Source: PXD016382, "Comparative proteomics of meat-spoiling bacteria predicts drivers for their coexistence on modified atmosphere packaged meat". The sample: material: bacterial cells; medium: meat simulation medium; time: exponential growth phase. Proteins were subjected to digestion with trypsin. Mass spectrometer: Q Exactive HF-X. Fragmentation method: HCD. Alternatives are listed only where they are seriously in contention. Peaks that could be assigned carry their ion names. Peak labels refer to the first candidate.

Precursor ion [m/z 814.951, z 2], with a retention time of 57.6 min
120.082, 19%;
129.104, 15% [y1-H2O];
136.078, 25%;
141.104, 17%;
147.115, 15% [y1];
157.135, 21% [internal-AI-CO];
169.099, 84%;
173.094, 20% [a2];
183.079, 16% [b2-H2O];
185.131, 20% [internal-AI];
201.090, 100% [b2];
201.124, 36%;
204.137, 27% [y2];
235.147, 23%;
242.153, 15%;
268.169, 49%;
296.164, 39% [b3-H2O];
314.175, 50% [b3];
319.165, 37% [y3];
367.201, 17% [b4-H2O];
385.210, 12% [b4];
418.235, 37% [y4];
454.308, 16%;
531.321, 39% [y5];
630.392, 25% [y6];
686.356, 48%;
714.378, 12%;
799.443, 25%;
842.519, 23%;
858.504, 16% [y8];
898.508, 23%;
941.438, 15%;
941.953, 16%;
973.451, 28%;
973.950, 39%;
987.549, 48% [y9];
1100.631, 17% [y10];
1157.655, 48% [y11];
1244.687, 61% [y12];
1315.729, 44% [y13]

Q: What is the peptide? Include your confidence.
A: EAIASGIEDIVIVDGK (confidence 99%)

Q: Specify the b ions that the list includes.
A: b2, b3 and b4.

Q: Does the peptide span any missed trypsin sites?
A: Count: 0.